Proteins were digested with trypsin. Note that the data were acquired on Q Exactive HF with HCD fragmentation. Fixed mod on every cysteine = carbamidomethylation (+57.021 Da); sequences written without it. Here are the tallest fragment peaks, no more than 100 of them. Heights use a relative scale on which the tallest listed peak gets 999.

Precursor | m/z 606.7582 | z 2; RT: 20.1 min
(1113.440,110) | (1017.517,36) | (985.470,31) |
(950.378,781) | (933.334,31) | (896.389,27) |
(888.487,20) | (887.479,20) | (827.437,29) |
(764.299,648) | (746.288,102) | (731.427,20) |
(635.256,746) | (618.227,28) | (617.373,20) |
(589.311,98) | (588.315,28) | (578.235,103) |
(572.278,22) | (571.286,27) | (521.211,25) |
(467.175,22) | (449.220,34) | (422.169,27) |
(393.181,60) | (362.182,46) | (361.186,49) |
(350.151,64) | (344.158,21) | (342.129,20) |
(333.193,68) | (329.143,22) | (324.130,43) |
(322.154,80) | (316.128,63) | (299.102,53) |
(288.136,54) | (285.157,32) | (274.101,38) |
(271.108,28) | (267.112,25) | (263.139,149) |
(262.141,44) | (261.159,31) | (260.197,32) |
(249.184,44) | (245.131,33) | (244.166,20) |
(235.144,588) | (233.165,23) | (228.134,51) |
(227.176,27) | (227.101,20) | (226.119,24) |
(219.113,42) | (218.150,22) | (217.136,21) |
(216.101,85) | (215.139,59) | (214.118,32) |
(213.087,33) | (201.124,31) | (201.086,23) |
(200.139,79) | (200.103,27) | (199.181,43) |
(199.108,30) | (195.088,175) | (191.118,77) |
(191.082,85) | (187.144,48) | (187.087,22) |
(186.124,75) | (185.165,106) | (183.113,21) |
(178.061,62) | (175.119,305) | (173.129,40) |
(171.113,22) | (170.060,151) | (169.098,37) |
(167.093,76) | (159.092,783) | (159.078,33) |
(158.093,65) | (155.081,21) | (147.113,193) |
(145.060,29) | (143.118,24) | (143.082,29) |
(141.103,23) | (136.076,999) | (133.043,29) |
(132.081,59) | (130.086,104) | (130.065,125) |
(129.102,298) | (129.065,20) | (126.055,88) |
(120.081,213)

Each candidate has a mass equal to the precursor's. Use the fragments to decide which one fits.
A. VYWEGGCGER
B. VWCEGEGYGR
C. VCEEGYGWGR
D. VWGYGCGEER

Selected: A, VYWEGGCGER.

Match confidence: very high
Fragment assignments: imm. Y (136.076) | imm. W (159.092) | y8 (950.378) | y6 (635.256) | y7 (764.299) | a2 (235.144) | y1 (175.119) | b2 (263.139) | y9 (1113.440) | y5 (578.235) | y7-H2O (746.288) | int. YW-CO (322.154) | y1-NH3 (158.093) | int. YW (350.151) | int. WE (316.128) | int. WE-CO (288.136) | y3 (361.186) | b3 (449.220) | b2-H2O (245.131) | imm. C(cam) (133.043) | y6-NH3 (618.227) | y4 (521.211) | y8-NH3^2+ (467.175) | y3-NH3 (344.158)